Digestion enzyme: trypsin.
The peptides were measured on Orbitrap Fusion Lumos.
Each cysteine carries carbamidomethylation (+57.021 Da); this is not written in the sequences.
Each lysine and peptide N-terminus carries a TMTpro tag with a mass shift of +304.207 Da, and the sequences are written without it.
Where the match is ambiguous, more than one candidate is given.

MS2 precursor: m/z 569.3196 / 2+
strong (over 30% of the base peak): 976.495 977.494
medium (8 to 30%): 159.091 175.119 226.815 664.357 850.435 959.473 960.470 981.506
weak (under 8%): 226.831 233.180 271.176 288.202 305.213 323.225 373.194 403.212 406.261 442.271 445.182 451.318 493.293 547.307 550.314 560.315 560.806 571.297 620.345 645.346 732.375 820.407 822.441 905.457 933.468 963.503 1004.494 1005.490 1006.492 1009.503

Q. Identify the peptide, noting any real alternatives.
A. TSGNWLR
Estimated confidence: firm, 99%

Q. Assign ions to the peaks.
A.
159.091 Imm-W
175.119 y1
271.176 y2-NH3
288.202 y2
305.213 intact tag
406.261 b1
445.182 int SGNW
493.293 b2
550.314 b3
560.315 precursor-H2O++
560.806 precursor-NH3++
571.297 y4-NH3
645.346 y5
664.357 b4
732.375 y6
822.441 a5
850.435 b5

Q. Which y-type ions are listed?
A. y1, y2, y5 and y6.

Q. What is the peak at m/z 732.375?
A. m/z 732.375 is y6: the last 6 residues (SGNWLR), charge 1+.